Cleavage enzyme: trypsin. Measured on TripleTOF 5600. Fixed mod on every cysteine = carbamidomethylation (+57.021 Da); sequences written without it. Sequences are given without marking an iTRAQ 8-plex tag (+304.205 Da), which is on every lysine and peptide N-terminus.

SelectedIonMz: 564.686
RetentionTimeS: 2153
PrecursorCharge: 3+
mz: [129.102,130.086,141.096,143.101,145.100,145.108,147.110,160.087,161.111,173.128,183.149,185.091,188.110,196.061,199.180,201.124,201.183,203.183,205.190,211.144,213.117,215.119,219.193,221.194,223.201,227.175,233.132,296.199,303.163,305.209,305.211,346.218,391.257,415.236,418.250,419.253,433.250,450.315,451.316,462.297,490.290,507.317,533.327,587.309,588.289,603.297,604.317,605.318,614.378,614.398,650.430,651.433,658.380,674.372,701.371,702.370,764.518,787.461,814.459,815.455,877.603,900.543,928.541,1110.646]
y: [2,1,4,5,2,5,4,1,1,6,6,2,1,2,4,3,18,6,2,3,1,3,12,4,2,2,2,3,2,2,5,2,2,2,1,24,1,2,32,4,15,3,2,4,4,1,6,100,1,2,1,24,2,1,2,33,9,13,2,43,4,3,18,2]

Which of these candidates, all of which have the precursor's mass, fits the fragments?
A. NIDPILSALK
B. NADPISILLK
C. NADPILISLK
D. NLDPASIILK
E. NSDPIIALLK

Answer: C
Count of matched b and y ions: 2 for A, 7 for B, 10 for C, 4 for D and 2 for E.

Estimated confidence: 0.99
Ion assignments: 173.128 internal IS-CO | 183.149 internal PI-CO | 199.180 internal IL-CO | 201.124 internal IS | 211.144 internal PI | 227.175 internal IL | 305.211 intact tag | 391.257 a1+ | 419.253 b1+ | 451.316 y1+ | 462.297 a2+ | 490.290 b2+ | 587.309 b3-H2O+ | 588.289 b3-NH3+ | 605.318 b3+ | 651.433 y3+ | 674.372 a4+ | 702.370 b4+ | 764.518 y4+ | 787.461 a5+ | 815.455 b5+ | 877.603 y5+ | 900.543 a6+ | 928.541 b6+ | 1110.646 b8-H2O+